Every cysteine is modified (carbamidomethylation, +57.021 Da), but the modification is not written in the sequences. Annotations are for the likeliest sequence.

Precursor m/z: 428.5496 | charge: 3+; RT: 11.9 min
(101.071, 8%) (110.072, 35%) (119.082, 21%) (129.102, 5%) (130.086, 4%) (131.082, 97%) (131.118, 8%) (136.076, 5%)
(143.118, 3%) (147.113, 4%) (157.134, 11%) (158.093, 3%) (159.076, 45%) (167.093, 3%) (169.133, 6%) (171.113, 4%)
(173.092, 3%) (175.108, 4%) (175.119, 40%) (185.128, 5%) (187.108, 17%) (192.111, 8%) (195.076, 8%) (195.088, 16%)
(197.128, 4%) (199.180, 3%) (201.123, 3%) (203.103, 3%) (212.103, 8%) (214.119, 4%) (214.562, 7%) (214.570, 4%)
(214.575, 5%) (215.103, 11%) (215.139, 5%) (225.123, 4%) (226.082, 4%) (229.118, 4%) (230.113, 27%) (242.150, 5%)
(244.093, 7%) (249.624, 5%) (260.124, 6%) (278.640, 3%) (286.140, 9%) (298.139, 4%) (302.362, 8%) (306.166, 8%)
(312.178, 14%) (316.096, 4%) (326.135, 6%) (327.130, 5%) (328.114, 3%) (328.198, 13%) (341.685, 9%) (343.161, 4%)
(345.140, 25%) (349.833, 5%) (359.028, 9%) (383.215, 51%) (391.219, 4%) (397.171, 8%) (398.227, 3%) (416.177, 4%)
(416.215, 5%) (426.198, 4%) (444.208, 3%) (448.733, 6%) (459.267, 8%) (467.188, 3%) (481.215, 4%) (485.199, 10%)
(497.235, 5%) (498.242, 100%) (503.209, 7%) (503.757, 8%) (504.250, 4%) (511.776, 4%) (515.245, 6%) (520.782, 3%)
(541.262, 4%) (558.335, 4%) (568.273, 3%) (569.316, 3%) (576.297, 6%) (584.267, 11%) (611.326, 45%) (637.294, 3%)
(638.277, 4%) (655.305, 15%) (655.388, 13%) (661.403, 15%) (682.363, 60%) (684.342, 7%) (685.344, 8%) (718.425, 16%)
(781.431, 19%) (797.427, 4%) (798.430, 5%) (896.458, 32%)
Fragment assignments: y1 at 175.119; y2 at 312.178; y3 at 383.215; y3(2+) at 192.111; y4 at 498.242; y4(2+) at 249.624; y5 at 611.326; y5(2+) at 306.166; y6 at 682.363; y6(2+) at 341.685; y7 at 781.431; y7(2+) at 391.219; y8 at 896.458; y8(2+) at 448.733; b2 at 159.076; b3 at 260.124; b5 at 503.209; y1-NH3 at 158.093; y4-NH3 at 481.215; y9-H2O(2+) at 503.757; y9-NH3(2+) at 504.250; b5-H2O at 485.199; b6-H2O at 584.267; b7-H2O at 655.305; a2 at 131.082; int VA-CO at 143.118; int AI-CO at 157.134; int VA at 171.113; int AT at 173.092; int AI at 185.128; int DV-CO at 187.108; int ID-CO at 201.123; int TQ-H2O at 212.103; int DV at 215.103; int ID at 229.118; int TQ at 230.113; int QD at 244.093; int DVA at 286.140; int TQD-H2O at 327.130; int QDV at 343.161; int TQD at 345.140; int ATQD at 416.177; int TQDV at 444.208; imm. Q at 101.071; imm. H at 110.072
Peptide call: SATQDVAIDAHR
P(correct): 0.99
Precursor mass error: +0.3 ppm
Intensity explained: 71%
Bonds covered: 10 of 11
Observed mass: 1282.627 Da

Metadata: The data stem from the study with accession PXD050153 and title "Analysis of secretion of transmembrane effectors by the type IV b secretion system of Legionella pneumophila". Sampled organism(s): Legionella pneumophila. Digestion was done with trypsin. Spectra were recorded on Q Exactive using HCD fragmentation.